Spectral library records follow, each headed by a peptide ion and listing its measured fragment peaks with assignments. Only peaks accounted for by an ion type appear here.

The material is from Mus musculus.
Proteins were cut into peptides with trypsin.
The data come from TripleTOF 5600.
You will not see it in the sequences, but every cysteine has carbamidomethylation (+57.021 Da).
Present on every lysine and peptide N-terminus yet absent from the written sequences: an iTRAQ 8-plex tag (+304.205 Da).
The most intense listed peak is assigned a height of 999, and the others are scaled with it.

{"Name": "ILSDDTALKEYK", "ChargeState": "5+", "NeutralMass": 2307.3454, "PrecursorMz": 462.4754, "ms2": [[136.074, 391, "immonium Y"], [332.108, 62, "int(DDT)"], [390.296, 108, "a1"], [418.294, 999, "b1"], [451.316, 352, "y1"], [531.384, 213, "b2"], [614.379, 247, "y2"], [743.437, 80, "y3"], [848.470, 170, "b5"], [931.520, 68, "b6-H2O"], [949.519, 69, "b6"]]}
How sure: firm, 99%

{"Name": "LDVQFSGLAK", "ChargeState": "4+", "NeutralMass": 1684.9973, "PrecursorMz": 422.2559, "ms2": [[101.071, 38, "immonium Q"], [390.300, 73, "a1"], [451.319, 398, "y1"], [522.357, 229, "y2"], [533.320, 999, "b2"], [604.400, 42, "a3"], [632.386, 179, "b3"], [635.445, 45, "y3"], [692.466, 46, "y4"], [760.459, 42, "b4"], [761.471, 65, "y5-H2O"], [779.481, 44, "y5"], [1051.554, 39, "b7"]]}
How sure: firm, 99%

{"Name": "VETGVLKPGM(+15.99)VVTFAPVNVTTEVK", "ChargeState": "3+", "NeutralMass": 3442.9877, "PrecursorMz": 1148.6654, "ms2": [[376.281, 239, "a1"], [404.276, 943, "b1"], [410.235, 220, "int(PVNV)"], [451.319, 694, "y1"], [533.316, 541, "b2"], [550.378, 566, "y2"], [634.369, 357, "b3"], [679.421, 234, "y3"], [691.383, 304, "b4"], [790.477, 320, "b5"], [881.519, 569, "y5"], [903.547, 234, "b6"], [918.044, 238, "b12^2"], [969.548, 196, "y15-NH3^2"], [1077.624, 234, "b15^2"], [1094.635, 278, "y7"], [1117.635, 496, "b16-NH3^2"], [1290.752, 999, "y9"], [1335.858, 261, "b7"], [1361.786, 180, "y10"], [1636.948, 214, "b10"], [2090.242, 410, "b15-CH4SO"]]}
How sure: firm, 98%

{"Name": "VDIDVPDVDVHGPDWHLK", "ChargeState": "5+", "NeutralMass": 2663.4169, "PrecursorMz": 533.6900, "ms2": [[110.071, 557, "immonium H"], [159.092, 135, "immonium W"], [185.091, 193, "int(PD-CO)"], [187.107, 280, "int(DV-CO)"], [195.087, 115, "int(HG)"], [201.124, 294, "int(DI-CO)"], [213.087, 480, "int(PD)"], [215.102, 107, "int(DV)"], [223.155, 49, "int(HL-CO)"], [229.118, 142, "int(DI)"], [237.135, 67, "int(VH)"], [251.150, 61, "int(HL)"], [270.109, 101, "int(GPD)"], [305.210, 245, "intact tag"], [312.155, 99, "int(DVP)"], [324.146, 124, "int(WH)"], [330.130, 91, "int(DVD)"], [344.145, 68, "int(DID)"], [376.284, 77, "a1"], [404.278, 425, "b1"], [407.167, 173, "int(HGPD)"], [427.182, 471, "int(DVPD)"], [451.314, 443, "y1"], [519.304, 999, "b2"], [526.249, 69, "int(PDVDV)"], [564.397, 365, "y2"], [632.389, 105, "b3"], [701.457, 223, "y3"], [747.414, 787, "b4"], [887.535, 73, "y4"], [1099.615, 48, "y6"], [1156.635, 208, "y7"], [1293.695, 101, "y8"]]}
How sure: firm, 99%